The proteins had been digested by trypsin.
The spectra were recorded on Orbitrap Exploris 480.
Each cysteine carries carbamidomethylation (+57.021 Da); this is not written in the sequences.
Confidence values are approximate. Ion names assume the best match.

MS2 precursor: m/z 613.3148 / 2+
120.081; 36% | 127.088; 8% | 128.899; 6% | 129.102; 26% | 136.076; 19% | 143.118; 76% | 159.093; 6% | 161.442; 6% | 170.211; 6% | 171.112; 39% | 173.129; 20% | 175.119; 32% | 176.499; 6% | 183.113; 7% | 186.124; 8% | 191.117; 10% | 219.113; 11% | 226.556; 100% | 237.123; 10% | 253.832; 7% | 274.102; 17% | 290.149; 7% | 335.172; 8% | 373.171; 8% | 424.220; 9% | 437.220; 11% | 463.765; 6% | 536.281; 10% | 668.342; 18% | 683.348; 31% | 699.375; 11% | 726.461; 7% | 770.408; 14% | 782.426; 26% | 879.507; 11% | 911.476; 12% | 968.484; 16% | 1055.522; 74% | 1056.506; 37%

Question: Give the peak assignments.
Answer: [(175.12, "y1"), (290.15, "y2"), (437.22, "y3"), (536.28, "y4"), (683.35, "y5"), (782.43, "y6"), (911.48, "y7"), (968.48, "y8"), (1055.52, "y9"), (171.11, "b2"), (143.12, "a2"), (274.10, "internal-SGE"), (373.17, "internal-VSGE"), (120.08, "imm. F")]

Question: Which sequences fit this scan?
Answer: AVSGEVFVFDR (99%)

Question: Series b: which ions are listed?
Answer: b2.

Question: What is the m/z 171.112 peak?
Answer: m/z 171.112 is b2: the first 2 residues (AV), charge 1+.

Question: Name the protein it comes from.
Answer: WD40 repeat-like protein (DAEQUDRAFT_722607, A0A165T5V0, Daedalea quercina), residues 156 to 166; it is shared, with other genes numbering 1.

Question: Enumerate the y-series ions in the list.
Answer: y1, y2, y3, y4, y5, y6, y7, y8 and y9.